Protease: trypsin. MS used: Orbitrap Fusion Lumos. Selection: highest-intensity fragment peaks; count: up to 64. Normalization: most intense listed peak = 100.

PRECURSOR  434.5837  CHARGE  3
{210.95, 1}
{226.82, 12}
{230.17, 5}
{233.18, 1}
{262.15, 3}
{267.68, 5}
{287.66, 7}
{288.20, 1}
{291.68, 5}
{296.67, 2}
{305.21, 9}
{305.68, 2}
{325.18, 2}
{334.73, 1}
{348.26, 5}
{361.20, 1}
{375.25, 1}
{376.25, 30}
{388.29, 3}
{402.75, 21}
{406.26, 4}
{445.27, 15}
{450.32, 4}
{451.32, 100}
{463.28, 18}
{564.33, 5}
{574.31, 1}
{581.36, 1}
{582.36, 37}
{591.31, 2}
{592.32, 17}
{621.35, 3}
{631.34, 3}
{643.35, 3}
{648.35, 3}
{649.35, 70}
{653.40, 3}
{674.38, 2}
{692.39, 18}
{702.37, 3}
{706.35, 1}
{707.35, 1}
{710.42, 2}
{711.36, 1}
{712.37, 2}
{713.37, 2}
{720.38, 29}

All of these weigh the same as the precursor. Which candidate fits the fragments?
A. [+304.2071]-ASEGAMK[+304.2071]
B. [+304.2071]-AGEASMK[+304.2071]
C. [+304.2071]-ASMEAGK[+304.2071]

Candidate A.

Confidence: confident
Annotated peaks:
y2²⁺: 291.68
tag ion: 305.21
a1: 348.26
b1: 376.25
b2-H2O: 445.27
y1: 451.32
b2: 463.28
a3: 564.33
b3-H2O: 574.31
y2: 582.36
b3: 592.32
a4: 621.35
b4-H2O: 631.34
b4: 649.35
y3: 653.40
a5: 692.39
b5-H2O: 702.37
y4: 710.42
b5: 720.38